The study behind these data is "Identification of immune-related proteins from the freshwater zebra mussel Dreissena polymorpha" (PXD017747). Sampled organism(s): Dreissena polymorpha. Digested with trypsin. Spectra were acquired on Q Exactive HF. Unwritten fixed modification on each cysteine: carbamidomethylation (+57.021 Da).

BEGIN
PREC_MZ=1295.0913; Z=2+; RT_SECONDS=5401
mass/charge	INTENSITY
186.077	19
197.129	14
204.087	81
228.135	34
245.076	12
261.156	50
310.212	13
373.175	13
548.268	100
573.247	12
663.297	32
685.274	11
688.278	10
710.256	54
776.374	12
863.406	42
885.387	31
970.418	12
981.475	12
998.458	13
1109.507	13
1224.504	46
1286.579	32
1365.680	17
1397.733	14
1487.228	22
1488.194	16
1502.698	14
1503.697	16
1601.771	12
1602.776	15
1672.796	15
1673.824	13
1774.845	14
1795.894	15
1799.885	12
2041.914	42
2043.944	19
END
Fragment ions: y2 (261.156); y5 (548.268); y6 (663.297); y7 (776.374); y8 (863.406); y12 (1365.680); y13 (1502.698); y14 (1601.771); y15 (1672.796); b4 (373.175); b6 (573.247); b7 (688.278); b12 (1224.504); b19 (2041.914); b10-18 (970.418); parent-17^2 (1286.579); int DE (245.076); y13 isotope (1503.697); y14 isotope (1602.776)
Putative peptide: SGLDEADQTAVDEFLLSLDGTENK + a sodium ion in place of a proton (+21.982 Da) (site open) (prob. 90%)
Organism: Dreissena polymorpha; Observed mass: 2588.168 Da